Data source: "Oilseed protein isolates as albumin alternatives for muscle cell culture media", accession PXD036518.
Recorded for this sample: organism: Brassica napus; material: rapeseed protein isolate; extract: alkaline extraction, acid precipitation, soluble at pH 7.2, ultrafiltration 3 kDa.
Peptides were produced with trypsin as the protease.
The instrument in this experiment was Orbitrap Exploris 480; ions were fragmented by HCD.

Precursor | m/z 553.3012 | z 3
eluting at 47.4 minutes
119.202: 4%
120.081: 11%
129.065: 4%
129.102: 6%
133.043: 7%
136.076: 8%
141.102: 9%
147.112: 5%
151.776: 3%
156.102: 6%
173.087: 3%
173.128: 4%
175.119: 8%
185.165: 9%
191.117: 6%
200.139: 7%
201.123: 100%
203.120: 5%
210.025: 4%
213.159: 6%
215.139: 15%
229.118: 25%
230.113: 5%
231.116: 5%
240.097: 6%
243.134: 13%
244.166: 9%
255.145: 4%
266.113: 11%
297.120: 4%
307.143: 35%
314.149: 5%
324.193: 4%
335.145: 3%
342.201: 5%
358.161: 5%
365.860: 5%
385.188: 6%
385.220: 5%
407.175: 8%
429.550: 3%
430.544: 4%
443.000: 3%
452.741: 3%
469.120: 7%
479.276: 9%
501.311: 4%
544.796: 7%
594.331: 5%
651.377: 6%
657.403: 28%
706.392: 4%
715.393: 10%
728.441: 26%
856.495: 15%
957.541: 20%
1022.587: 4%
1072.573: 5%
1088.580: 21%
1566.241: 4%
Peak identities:
  147.112 y1
  244.166 y2
  501.311 y4
  657.403 y6
  728.441 y7
  856.495 y8
  957.541 y9
  479.276 y9 2+
  1088.580 y10
  544.796 y10 2+
  594.331 y11 2+
  715.393 y13 2+
  229.118 b2
  358.161 b3
  129.102 y1-H2O
  706.392 y13-H2O 2+
  201.123 a2
  129.065 int AG
  185.165 int LV-CO
  203.120 int VM-CO
  213.159 int LV
  215.139 int IE-CO
  230.113 int TQ
  231.116 int VM
  243.134 int IE
  324.193 int ELV-H2O
  342.201 int ELV
Ranked matches:
#1 DIELVMTQAGVTRPK (high, 99%)
Modified residues: none; Monoisotopic mass: 1656.8869 Da; Precursor error: -3.1 ppm; Matched intensity: 64%; Cleavages seen: 11 of 14; Measured neutral mass: 1656.882 Da; Stretches of unproven order: D1-I2, G10-V11, T12-R13